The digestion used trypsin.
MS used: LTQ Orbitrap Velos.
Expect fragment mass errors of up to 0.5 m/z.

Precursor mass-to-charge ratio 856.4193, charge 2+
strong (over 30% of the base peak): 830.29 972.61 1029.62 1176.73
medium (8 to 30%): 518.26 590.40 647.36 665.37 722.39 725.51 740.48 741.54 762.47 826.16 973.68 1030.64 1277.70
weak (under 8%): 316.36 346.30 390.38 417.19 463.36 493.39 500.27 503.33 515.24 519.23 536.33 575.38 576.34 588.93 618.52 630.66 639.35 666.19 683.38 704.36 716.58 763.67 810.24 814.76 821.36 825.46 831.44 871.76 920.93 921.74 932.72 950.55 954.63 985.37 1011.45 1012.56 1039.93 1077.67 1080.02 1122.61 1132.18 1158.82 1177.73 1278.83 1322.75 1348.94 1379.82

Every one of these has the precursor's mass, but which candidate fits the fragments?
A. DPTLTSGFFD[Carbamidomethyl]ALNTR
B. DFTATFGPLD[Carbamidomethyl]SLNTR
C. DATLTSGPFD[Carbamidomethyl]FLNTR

Option B. The number of matched b and y ions is 3 for A, 19 for B and 5 for C.

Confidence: probable
Matched peaks:
- y3+, 390.38
- y4+, 503.33
- y5+, 590.40
- y6+, 762.47
- y8+, 972.61
- y9+, 1029.62
- y10+, 1176.73
- y10++, 588.93
- y11+, 1277.70
- y13++, 725.51
- b5+, 536.33
- b6+, 683.38
- b7+, 740.48
- b9+, 950.55
- b10+, 1122.61
- b12+, 1322.75
- y8-H2O+, 954.63
- y9-NH3+, 1012.56
- b3-H2O+, 346.30
- b4-H2O+, 417.19
- b5-H2O+, 518.26
- b6-H2O+, 665.37
- b7-H2O+, 722.39
- b5-H2O+ M+1, 519.23
- b6-H2O+ M+1, 666.19
- y8+ M+1, 973.68
- y9+ M+1, 1030.64
- y10+ M+1, 1177.73
- y11+ M+1, 1278.83